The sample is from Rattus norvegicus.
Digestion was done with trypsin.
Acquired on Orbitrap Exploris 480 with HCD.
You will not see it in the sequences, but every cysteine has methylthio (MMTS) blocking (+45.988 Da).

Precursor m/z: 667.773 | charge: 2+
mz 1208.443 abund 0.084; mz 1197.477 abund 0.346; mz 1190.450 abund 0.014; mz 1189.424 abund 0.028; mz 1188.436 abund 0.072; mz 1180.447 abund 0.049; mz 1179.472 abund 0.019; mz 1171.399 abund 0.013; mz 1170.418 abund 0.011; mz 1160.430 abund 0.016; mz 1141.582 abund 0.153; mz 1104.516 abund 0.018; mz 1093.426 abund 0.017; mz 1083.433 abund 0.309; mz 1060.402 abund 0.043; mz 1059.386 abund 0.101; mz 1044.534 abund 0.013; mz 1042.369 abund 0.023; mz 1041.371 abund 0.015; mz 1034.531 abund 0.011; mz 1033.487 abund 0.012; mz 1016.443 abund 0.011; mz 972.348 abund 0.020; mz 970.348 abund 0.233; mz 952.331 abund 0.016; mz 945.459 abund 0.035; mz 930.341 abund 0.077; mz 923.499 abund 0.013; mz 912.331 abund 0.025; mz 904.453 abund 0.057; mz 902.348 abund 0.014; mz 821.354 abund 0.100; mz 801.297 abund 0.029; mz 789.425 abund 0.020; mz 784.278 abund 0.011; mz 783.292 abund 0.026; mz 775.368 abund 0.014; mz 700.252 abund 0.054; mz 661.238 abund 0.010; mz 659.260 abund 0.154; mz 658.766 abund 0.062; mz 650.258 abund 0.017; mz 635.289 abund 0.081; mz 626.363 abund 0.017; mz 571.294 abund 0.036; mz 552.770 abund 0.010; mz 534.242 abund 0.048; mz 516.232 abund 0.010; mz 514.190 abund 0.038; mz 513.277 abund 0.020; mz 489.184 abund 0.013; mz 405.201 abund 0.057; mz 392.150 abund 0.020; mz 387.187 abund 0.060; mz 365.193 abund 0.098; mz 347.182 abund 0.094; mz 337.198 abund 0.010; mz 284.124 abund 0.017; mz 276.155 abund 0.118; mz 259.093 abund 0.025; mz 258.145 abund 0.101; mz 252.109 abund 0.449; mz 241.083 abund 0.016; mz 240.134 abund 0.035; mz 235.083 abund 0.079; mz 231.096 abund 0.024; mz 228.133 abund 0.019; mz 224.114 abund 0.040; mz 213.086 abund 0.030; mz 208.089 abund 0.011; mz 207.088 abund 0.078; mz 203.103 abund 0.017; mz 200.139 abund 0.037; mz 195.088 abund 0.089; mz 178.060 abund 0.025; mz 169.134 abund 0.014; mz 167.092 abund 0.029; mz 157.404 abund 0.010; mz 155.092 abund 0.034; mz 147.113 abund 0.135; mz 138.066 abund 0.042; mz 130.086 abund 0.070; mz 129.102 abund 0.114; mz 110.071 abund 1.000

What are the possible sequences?
  HNLCGETEEEK	secure, 99%

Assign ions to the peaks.
m/z 147.11: y1 +K
m/z 276.16: y2 +E
m/z 405.20: y3 +E
m/z 534.24: y4 +E
m/z 635.29: y5 +T
m/z 821.35: y7 +GE
m/z 970.35: y8 +C
m/z 1083.43: y9 +L
m/z 1197.48: y10 +N
m/z 252.11: b2 +HN
m/z 365.19: b3 +L
m/z 514.19: b4 +C
m/z 700.25: b6 +GE
m/z 801.30: b7 +T
m/z 930.34: b8 +E
m/z 1059.39: b9 +E
m/z 1188.44: b10 +E
m/z 129.10: y1-H2O
m/z 130.09: y1-NH3
m/z 258.15: y2-H2O
m/z 387.19: y3-H2O
m/z 516.23: y4-H2O
m/z 952.33: y8-H2O
m/z 1179.47: y10-H2O
m/z 1180.45: y10-NH3
m/z 235.08: b2-NH3
m/z 347.18: b3-H2O
m/z 783.29: b7-H2O
m/z 784.28: b7-NH3
m/z 392.15: b7-H2O 2+
m/z 912.33: b8-H2O
m/z 1041.37: b9-H2O
m/z 1042.37: b9-NH3
m/z 1170.42: b10-H2O
m/z 1171.40: b10-NH3
m/z 224.11: a2
m/z 337.20: a3
m/z 902.35: a8
m/z 1160.43: a10
m/z 658.77: parent-H2O 2+
m/z 659.26: parent-NH3 2+
m/z 200.14: int(NL-CO)
m/z 203.10: int(ET-CO)
m/z 213.09: int(ET-H2O)
m/z 228.13: int(NL)
m/z 231.10: int(ET)
m/z 241.08: int(EE-H2O)
m/z 259.09: int(EE)
m/z 489.18: int(ETEE)
m/z 110.07: Imm-H

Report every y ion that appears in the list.
y1, y2, y3, y4, y5, y7, y8, y9 and y10.

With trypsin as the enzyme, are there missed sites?
None present.

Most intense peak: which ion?
Peak at m/z 110.071, assigned Imm-H: the immonium ion of histidine.